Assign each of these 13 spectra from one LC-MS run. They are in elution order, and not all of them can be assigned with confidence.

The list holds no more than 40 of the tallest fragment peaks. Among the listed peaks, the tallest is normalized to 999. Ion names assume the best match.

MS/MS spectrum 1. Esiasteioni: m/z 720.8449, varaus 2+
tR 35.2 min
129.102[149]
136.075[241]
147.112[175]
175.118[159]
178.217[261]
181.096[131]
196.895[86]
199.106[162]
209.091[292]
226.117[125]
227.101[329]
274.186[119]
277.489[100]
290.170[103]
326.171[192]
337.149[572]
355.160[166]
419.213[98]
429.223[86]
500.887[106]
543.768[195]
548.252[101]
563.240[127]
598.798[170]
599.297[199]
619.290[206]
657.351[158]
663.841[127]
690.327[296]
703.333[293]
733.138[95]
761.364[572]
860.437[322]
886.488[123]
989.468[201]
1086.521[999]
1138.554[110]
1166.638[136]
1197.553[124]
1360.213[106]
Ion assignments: y1-H2O 129.102, y1 147.112, a2 199.106, b2-H2O 209.091, internal-PQ 226.117, b2 227.101, y2 290.170, internal-PEV 326.171, b3-H2O 337.149, b3 355.160, y3 419.213, y10^2 543.768, y4 548.252, b5-H2O 563.240, y11-H2O^2 598.798, y11-H2O^2 13C 599.297, y5 619.290, y6 690.327, y7 761.364, y8 860.437, y9 989.468, y10 1086.521, y11-NH3 1197.553
Putative IDs:
1) EPQPEVAAAEEE(me)K (prob. 0.85)
2) another sequence or form (prob. 0.15)

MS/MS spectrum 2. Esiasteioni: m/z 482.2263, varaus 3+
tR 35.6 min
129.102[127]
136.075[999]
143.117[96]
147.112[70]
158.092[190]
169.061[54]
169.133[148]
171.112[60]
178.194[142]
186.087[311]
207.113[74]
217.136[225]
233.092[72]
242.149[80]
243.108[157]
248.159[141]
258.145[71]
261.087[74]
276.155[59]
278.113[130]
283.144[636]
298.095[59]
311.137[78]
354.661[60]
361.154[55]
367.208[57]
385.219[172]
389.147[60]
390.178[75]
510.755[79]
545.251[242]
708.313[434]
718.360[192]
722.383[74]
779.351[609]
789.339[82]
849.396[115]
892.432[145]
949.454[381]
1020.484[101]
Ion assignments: y1-H2O 129.102, imm Y 136.075, internal-GL-CO 143.117, y1 147.112, internal-NA-CO 158.092, internal-GL 171.112, internal-NA 186.087, internal-AGL 242.149, internal-NAG 243.108, internal-YN 278.113, a2 283.144, b2 311.137, y5^2 354.661, y6^2 390.178, y9^2 510.755, y4 545.251, y5 708.313, y6 779.351, y7 892.432, y8 949.454, y9 1020.484
Putative IDs:
1) FYNAGLAYC(pam)HSK (prob. 0.70)
2) another sequence or form (prob. 0.30)

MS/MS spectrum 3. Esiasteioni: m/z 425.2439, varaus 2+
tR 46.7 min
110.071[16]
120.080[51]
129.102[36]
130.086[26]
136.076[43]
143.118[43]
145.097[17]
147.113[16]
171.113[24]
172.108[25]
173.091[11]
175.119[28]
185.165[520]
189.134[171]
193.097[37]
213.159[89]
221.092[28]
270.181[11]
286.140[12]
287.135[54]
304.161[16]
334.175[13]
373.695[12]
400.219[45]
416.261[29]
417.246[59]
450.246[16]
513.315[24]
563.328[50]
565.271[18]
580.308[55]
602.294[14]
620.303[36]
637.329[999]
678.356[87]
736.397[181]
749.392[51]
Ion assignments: imm Y 136.076, y1-NH3 172.108, a2 185.165, y1 189.134, internal-GY-CO 193.097, b2 213.159, internal-GY 221.092, b3 270.181, y2-NH3 287.135, y2 304.161, internal-GYL 334.175, y3-NH3 400.219, y3 417.246, y4 580.308, y5-NH3 620.303, y5 637.329, y6 736.397
Putative IDs:
1) LVGYLDR(me) (prob. 0.90)

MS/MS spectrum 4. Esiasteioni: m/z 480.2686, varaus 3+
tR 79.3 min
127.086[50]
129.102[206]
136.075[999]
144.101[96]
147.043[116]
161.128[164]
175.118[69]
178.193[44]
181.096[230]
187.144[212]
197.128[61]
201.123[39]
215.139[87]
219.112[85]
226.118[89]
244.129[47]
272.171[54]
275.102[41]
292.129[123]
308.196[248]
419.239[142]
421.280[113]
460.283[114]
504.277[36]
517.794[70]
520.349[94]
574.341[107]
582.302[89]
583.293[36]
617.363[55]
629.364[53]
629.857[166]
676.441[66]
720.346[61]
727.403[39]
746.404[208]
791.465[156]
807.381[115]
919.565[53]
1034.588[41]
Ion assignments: -
Putative IDs: unknown

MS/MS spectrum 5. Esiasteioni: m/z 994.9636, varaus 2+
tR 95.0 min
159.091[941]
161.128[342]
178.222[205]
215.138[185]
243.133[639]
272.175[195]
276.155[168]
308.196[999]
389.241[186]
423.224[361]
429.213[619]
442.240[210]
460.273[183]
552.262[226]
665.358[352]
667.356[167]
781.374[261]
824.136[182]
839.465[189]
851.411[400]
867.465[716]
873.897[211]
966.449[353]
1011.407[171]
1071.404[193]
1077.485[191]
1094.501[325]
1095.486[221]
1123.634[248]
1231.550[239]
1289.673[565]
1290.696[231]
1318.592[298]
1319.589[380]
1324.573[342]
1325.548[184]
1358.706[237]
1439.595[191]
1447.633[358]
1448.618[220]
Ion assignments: -
Putative IDs: unknown

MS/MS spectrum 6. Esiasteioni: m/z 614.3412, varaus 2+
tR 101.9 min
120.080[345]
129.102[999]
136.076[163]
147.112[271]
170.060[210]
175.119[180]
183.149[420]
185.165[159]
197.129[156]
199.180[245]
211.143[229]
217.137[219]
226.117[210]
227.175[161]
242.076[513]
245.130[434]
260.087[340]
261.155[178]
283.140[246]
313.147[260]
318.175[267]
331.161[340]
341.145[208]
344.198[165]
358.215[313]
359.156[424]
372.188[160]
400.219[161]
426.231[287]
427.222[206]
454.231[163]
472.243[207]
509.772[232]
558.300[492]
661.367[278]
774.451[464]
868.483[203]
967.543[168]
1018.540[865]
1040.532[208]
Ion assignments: -
Putative IDs: no confident match

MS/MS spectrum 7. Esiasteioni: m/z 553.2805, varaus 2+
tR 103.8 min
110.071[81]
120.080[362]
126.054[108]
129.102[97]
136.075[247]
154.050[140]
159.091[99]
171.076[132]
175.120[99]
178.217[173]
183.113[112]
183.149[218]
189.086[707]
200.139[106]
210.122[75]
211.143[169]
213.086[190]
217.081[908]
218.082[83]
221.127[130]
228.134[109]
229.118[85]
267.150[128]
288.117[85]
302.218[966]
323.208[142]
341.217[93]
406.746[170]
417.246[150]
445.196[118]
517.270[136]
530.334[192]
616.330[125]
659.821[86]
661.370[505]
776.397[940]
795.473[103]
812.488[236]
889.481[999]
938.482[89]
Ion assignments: a2 189.086, b2 217.081, internal-LD 229.118, y2 302.218, y3 417.246, b4 445.196, y4 530.334, y5 661.370, y6 776.397, y7 889.481
Putative IDs:
1) SELDMLDIR(me) (prob. 0.50)
2) SELDMLD(me)IR (prob. 0.10)
3) another sequence or form (prob. 0.40)

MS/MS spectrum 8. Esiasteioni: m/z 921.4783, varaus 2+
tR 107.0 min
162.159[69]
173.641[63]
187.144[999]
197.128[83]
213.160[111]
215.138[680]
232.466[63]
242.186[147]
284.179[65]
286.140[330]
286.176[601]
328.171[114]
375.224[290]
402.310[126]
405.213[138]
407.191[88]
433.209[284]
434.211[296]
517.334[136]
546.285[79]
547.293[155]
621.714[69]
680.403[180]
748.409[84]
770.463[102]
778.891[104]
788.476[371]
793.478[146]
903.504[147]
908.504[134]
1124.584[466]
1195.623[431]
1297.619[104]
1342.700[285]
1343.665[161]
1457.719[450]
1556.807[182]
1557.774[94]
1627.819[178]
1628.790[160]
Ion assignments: a2 187.144, b2-H2O 197.128, b2 215.138, y2-H2O 242.186, internal-AVD 286.140, b3 286.176, y3 402.310, internal-AVDF 433.209, y4 517.334, y5 680.403, y13^2 778.891, y6 793.478, y7 908.504, y9 1124.584, y10 1195.623, y11 1342.700, y12 1457.719, y13 1556.807, y14 1627.819
Putative IDs:
1) TIAVDFASEDIYDK(me)IK (prob. 0.80)
2) TIAVDFASEDIYD(me)KIK (prob. 0.05)
3) another sequence or form (prob. 0.15)

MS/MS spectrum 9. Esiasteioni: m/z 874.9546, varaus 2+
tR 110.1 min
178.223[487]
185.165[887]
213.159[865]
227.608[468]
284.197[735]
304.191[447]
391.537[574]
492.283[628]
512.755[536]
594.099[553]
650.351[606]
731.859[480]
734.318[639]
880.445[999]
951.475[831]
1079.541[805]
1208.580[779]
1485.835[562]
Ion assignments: a2 185.165, b2 213.159, b3 284.197, y5 650.351, y7 880.445, y8 951.475, y9 1079.541, y10 1208.580
Putative IDs:
1) VLAASVEQATENFLEK (prob. 0.90)

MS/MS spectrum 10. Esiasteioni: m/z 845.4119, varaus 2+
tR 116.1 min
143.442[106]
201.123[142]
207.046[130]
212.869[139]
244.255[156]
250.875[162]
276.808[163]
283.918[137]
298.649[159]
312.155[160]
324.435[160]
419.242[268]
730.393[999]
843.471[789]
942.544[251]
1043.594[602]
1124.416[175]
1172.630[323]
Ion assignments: internal-TV 201.123, internal-PVD 312.155, y3 419.242, y6 730.393, y7 843.471, y8 942.544, y9 1043.594, y10 1172.630
Putative IDs:
1) GAEEMETVIPVDVMR(me) (prob. 0.35)
2) another sequence or form (prob. 0.65)

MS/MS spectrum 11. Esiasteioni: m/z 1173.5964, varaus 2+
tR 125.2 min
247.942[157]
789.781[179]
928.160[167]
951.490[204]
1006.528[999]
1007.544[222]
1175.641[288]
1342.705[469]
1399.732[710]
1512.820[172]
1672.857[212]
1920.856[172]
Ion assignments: y10 1006.528, y14 1342.705, y15 1399.732, y16 1512.820, y17 1672.857
Putative IDs:
1) SLWSSLC(cam)LGPAPAPPGPVSPE(me)GR (prob. 0.25)
2) SLWSSLC(cam)LGPAPAPPGPVSPEGR(me) (prob. 0.10)
3) another sequence or form (prob. 0.65)

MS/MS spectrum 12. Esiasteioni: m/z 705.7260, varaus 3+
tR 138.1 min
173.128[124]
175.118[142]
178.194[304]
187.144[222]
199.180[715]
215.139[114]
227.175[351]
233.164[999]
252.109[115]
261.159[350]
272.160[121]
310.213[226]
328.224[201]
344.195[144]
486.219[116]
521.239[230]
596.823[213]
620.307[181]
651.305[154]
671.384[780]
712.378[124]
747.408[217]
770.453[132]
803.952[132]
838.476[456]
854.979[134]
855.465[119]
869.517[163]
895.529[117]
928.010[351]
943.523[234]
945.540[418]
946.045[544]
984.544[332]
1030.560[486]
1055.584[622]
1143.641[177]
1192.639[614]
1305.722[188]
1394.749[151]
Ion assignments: a2 233.164, internal-GGH 252.109, b2 261.159, y2-H2O 272.160, y4 521.239, y5 620.307, y14^2 747.408, y15^2 803.952, y17^2 928.010, y8 943.523, y18^2 984.544, y9 1030.560, y10 1143.641, y13 1394.749
Putative IDs:
1) FIFTLVGGHISPLLVAC(cam)E(me)K (prob. 0.90)

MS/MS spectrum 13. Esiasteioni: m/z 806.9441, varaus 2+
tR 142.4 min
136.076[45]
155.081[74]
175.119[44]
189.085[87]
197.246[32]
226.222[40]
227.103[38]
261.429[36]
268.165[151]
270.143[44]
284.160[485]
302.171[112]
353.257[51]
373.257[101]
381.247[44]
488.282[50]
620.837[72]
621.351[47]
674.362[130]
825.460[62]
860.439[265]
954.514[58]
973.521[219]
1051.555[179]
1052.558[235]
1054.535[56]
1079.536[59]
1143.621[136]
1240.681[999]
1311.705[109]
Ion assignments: internal-PG 155.081, y1 175.119, b2 189.085, internal-PGL 268.165, b3-H2O 284.160, b3 302.171, internal-PGLL 381.247, y4 488.282, y10^2 620.837, y5 674.362, y6 860.439, y7 973.521, y9 1143.621, y10 1240.681, y11 1311.705
Putative IDs:
1) STLAPGLLWWD(me)LAR (prob. 0.45)
2) STLAPGLLWWDLAR(me) (prob. 0.25)
3) another sequence or form (prob. 0.30)

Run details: Material from Homo sapiens was analysed. Label-free quantitative proteomics of organelle (mitochondria)-enriched fractions of retinal pigment epithelium from human donor eyes, comparing donors without AMD (Minnesota Grading System stage 1) with donors with early AMD (stage 2). The aim is to find dysregulation of the RPE mitochondrial proteome during the transition from healthy aging to early AMD. Conditions of this sample: material: retinal pigment epithelium, organelle-enriched fraction; clinical group: early AMD (Minnesota Grading System stage 2). Digestion protease: trypsin. For these measurements the instrument was Orbitrap Fusion Lumos.